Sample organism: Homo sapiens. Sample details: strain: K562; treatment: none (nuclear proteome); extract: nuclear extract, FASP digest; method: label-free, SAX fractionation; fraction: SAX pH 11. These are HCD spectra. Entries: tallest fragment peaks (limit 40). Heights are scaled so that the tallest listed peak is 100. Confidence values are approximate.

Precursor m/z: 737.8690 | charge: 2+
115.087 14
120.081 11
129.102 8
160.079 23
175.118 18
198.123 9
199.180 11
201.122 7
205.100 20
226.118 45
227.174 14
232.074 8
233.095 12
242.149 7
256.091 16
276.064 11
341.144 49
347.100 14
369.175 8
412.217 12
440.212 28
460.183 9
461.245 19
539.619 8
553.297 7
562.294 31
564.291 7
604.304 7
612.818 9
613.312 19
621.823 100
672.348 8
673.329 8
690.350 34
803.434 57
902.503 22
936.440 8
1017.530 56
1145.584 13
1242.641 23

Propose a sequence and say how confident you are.
MTPQDVLQTGTQR (firm)

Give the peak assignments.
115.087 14 n/a
120.081 11 n/a
129.102 8 n/a
160.079 23 n/a
175.118 18 y1
198.123 9 int(PQ-CO)
199.180 11 n/a
201.122 7 n/a
205.100 20 a2
226.118 45 int(PQ)
227.174 14 n/a
232.074 8 n/a
233.095 12 b2
242.149 7 int(LQ)
256.091 16 n/a
276.064 11 n/a
341.144 49 int(PQD)
347.100 14 n/a
369.175 8 n/a
412.217 12 n/a
440.212 28 int(PQDV)
460.183 9 n/a
461.245 19 y4
539.619 8 n/a
553.297 7 int(PQDVL)
562.294 31 y5
564.291 7 y10-H2O++
604.304 7 n/a
612.818 9 y11-H2O++
613.312 19 y11-NH3++
621.823 100 y11++
672.348 8 y12++
673.329 8 y6-NH3
690.350 34 y6
803.434 57 y7
902.503 22 y8
936.440 8 n/a
1017.530 56 y9
1145.584 13 y10
1242.641 23 y11

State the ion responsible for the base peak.
m/z 621.823 is assigned as y11++, that is, the last 11 residues (PQDVLQTGTQR), charge 2+.